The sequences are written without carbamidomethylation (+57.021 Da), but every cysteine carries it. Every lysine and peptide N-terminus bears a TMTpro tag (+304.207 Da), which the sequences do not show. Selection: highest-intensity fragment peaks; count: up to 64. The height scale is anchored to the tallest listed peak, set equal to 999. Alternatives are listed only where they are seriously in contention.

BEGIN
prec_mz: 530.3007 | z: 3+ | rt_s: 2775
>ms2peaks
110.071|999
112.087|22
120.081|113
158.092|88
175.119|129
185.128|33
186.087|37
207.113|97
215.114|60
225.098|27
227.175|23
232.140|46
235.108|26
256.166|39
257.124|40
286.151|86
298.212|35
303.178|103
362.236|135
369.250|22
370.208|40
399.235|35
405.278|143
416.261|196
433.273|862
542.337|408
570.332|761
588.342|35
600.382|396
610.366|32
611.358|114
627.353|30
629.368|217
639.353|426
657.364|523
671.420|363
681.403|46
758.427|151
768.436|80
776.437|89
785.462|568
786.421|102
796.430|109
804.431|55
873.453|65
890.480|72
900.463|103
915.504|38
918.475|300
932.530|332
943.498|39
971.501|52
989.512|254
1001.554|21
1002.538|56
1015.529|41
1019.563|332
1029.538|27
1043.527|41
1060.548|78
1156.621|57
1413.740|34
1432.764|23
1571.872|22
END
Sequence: GAHSFNAALLAGR [very high, 99%]
Modified residues: only the fixed ones
Formula: C64[13C]7H114N20[15N]2O19
Monoisotopic mass: 1587.8806 Da
Precursor mass error: -0.2 ppm
Intensity explained: 92%
Protein match: Serine dehydratase-like (Sdsl, A0A6N3IN21)
Protein positions: 203-215
Taxon: Rattus norvegicus
Precursor neutral mass: 1587.880 Da
Peaks accounted for:
  110.071 immonium H
  112.087 immonium R-NH3
  120.081 immonium F
  158.092 y1-NH3+
  175.119 y1+
  185.128 int AL
  186.087 int NA
  207.113 int SF-CO
  215.114 y2-NH3+
  225.098 int HS
  227.175 int LL
  232.140 y2+
  235.108 int SF
  256.166 int AAL
  257.124 int NAA
  286.151 y3-NH3+
  298.212 int ALL
  303.178 y3+
  362.236 b1+
  369.250 int AALL
  370.208 int NAAL
  399.235 y4-NH3+
  405.278 a2+
  416.261 y4+
  433.273 b2+
  542.337 a3+
  570.332 b3+
  600.382 y6+
  629.368 a4+
  639.353 b4-H2O+
  657.364 b4+
  671.420 y7+
  768.436 y8-NH3+
  776.437 a5+
  785.462 y8+
  786.421 b5-H2O+
  804.431 b5+
  890.480 a6+
  900.463 b6-H2O+
  915.504 y9-NH3+
  918.475 b6+
  932.530 y9+
  971.501 b7-H2O+
  989.512 b7+
  1001.554 y10-H2O+
  1002.538 y10-NH3+
  1019.563 y10+
  1043.527 b8-NH3+
  1060.548 b8+
  1156.621 y11+

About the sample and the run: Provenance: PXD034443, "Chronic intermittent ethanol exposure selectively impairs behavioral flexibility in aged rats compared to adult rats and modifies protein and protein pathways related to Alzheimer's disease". The material is from Rattus norvegicus. Experimental condition: material: hippocampus; time: aged (70 weeks old at start); tmt mix: ethanol gavage and water gavage rats; fraction: 10. Proteins were cut into peptides with trypsin. The mass spectrometer used for acquisition was Q Exactive HF.